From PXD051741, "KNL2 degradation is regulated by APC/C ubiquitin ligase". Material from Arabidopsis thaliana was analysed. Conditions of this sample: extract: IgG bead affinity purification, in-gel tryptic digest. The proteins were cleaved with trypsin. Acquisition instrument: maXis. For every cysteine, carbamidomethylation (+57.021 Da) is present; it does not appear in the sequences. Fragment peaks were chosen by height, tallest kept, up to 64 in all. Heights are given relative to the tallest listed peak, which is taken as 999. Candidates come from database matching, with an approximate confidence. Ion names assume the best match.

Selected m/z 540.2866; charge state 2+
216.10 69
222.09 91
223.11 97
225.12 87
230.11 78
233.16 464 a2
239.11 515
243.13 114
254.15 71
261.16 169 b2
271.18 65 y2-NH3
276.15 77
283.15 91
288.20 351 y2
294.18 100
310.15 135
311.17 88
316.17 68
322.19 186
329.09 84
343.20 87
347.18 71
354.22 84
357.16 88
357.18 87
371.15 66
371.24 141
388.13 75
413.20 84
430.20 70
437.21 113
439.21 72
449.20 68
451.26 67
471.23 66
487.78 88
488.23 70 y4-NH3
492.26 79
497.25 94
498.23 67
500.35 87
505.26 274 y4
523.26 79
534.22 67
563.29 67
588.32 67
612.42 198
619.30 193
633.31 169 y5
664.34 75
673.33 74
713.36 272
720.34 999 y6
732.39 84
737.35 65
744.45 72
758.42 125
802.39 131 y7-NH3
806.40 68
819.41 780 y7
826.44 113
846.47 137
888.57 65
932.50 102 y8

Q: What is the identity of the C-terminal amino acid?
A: Residue: arginine (R).

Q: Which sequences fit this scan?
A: FLVSQGCIR
Probability correct: 99%

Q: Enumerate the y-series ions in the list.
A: y2, y4, y5, y6, y7 and y8.

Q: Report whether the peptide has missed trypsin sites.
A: Zero.

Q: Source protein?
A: Importin subunit alpha-6 (IMPA6, Q9FWY7), residues 411 to 419; the same sequence is also encoded elsewhere (other genes: 3).

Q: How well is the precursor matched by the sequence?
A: The deviation from the calculated m/z of 540.2870 is -0.7 ppm.